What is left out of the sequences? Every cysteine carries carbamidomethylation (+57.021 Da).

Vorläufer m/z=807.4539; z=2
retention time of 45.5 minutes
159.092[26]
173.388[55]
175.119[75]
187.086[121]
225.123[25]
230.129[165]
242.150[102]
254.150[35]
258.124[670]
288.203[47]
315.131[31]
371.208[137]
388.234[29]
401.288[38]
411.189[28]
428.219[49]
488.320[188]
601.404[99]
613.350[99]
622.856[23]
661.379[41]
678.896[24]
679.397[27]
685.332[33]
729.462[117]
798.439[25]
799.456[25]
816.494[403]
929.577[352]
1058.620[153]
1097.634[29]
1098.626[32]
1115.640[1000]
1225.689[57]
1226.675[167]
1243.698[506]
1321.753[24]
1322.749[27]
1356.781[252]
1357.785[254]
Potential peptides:
* AWLQGELSQISLLR, probability 99%
Modifications: none
Precursor mass error: -0.3 ppm
Share of listed intensity explained: 90%
Backbone bonds with an ion: 12 of 13
Order taken from the database: A1-W2
Assignments: y1 (175.119); y2 (288.203); y3 (401.288); y4 (488.320); y5 (601.404); y6 (729.462); y7 (816.494); y8 (929.577); y9 (1058.620); y10 (1115.640); y11 (1243.698); y12 (1356.781); y12(2+) (678.896); b2 (258.124); b3 (371.208); b6 (685.332); y10-H2O (1097.634); y11-H2O (1225.689); y11-NH3 (1226.675); y11-H2O(2+) (613.350); a2 (230.129); internal-LQ (242.150); internal-QGE (315.131); immonium W (159.092); y12(2+) M+1 (679.397); y12 M+1 (1357.785)

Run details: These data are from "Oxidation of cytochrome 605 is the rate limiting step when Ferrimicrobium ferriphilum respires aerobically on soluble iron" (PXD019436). Species of origin: Ferrimicrobium acidiphilum DSM 19497. Cells lysed in 1% SDS with sonication, reduced with TCEP, alkylated with iodoacetamide, chloroform-methanol precipitated, trypsin digested, SepPak cleaned, basic reverse phase fractionated into 12 fractions; nano C18 LC on Orbitrap Fusion, DDA HCD. Conditions of this sample: run type: fraction series; strain: DSM 19497; material: cells; fraction: basic reverse phase fraction 03. The digest was prepared with trypsin. Fragmentation was carried out by HCD, with Orbitrap Fusion as the instrument.